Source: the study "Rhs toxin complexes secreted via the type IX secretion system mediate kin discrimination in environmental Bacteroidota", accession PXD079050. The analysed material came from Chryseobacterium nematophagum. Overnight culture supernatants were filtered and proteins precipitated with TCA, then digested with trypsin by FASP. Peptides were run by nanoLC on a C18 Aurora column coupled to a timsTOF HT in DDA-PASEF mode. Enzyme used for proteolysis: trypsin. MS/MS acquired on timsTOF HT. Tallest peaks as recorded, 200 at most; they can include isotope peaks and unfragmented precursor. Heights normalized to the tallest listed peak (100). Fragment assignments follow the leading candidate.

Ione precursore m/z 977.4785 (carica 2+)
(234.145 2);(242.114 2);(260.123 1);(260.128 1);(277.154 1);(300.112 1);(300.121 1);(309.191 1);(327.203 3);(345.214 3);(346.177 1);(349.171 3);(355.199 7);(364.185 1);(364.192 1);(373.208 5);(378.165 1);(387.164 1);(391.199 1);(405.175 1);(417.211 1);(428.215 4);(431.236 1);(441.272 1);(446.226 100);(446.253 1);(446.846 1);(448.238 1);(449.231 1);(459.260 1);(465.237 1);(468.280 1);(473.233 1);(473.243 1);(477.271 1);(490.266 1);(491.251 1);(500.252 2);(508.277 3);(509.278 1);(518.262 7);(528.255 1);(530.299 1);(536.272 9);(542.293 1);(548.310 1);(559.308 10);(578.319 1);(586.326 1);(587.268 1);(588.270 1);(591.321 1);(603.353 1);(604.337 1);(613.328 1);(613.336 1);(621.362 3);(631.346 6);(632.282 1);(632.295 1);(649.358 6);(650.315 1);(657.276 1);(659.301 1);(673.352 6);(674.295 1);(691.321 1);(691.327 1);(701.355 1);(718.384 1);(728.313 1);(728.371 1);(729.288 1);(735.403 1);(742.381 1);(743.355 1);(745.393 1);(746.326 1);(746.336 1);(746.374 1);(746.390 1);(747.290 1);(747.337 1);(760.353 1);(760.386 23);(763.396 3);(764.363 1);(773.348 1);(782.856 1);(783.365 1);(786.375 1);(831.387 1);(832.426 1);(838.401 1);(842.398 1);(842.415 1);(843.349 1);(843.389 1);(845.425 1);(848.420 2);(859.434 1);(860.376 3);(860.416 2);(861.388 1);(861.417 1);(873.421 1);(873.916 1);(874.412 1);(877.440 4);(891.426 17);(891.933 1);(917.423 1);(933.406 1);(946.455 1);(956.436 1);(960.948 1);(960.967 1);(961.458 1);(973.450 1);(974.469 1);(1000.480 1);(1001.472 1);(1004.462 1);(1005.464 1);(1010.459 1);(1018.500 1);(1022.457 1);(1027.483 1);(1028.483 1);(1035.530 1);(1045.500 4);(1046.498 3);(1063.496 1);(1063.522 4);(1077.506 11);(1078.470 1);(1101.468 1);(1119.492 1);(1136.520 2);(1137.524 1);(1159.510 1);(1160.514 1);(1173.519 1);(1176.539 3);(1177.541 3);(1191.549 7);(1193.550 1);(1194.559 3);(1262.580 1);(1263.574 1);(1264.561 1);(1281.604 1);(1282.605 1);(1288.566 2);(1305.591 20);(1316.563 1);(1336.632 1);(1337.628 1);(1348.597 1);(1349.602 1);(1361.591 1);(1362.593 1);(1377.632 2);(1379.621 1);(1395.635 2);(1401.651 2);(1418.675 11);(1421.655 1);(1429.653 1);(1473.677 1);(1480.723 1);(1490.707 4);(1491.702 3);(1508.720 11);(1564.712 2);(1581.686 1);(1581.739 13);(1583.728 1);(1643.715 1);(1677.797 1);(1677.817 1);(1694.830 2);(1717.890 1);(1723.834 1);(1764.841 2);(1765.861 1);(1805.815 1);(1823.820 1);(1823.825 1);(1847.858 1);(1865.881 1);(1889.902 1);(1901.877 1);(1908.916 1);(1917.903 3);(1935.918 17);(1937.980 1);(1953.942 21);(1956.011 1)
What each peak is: 446.226: y4, 760.386: y7, 1953.942: prec, 1305.591: y11, 891.426: y8, 1581.739: y13, 1508.720: b13, 1418.675: y12, 1077.506: y9, 559.308: y5, 536.272: b5, 355.199: b4-H2O, 1191.549: y10, 518.262: b5-H2O, 673.352: y6, 631.346: b6-H2O, 649.358: b6, 373.208: b4, 1063.522: b9, 877.440: b8, 428.215: y4-H2O, 1490.707: b13-H2O, 1491.702: b13-H2O 13C, 763.396: b7, 345.214: a4, 508.277: a5, 1194.559: b10, 349.171: y3, 621.362: a6, 1694.830: y14, 860.416: b8-NH3, 1377.632: b12-H2O, 1395.635: b12, 234.145: y2, 242.114: b3-H2O, 1564.712: y13-NH3, 1401.651: y12-NH3, 1288.566: y11-NH3, 1764.841: y15-NH3, 1281.604: b11, 1263.574: b11-H2O, 746.374: b7-NH3, 1677.797: y14-NH3, 873.421: y8-H2O, 509.278: a5 13C, 277.154: internal IY, 477.271: internal SIYL, 745.393: b7-H2O, 300.121: internal PDS, 783.365: y13-NH3++ 13C, 528.255: internal LNNW, 743.355: y7-NH3, 782.856: y13-NH3++, 1480.723: a13, 346.177: internal SIY-H2O, 1035.530: a9, 587.268: y10-H2O++, 1282.605: b11 13C, 465.237: internal TSIY, 364.185: internal SIY, 1865.881: y16-NH3, 260.123: b3, 861.417: b8-NH3 13C, 735.403: a7, 1264.561: b11-NH3, 859.434: b8-H2O, 391.199: internal YLN, 742.381: y7-H2O
Leading candidate: ATSIYLNNWMSNIPDSK
How sure: almost certain, 99%
Elemental formula: C86H132N22O28S
Theoretical neutral mass: 1952.9302 Da
Mass error: +6.3 ppm
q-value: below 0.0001
Protein match: 1-phosphatidylinositol phosphodiesterase (D1632_04085, A0A3M7LGE2)
Organism: Chryseobacterium nematophagum
Observed mass: 1952.942 Da
Order taken from the database: A1-S3, S16-K17